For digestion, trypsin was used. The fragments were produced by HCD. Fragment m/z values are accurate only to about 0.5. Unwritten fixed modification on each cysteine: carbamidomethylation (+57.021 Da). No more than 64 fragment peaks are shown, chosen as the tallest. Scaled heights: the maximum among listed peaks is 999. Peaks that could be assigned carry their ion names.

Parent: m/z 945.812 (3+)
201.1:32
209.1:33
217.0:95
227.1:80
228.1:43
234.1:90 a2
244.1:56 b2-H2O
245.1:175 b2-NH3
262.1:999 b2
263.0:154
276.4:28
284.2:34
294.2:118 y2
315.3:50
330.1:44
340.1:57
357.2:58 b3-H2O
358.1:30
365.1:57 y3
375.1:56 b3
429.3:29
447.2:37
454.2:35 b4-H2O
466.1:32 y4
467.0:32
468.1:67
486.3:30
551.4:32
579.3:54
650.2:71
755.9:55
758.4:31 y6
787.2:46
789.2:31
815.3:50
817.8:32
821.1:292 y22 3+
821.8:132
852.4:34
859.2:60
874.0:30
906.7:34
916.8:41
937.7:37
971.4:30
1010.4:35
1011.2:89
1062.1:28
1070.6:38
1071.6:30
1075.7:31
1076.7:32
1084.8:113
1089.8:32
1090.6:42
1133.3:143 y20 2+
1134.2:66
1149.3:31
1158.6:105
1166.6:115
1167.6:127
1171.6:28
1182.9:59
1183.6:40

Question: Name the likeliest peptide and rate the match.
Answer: FNIPVSGTHAHALVQAYRDEYTAFK
Est. probability: 0.99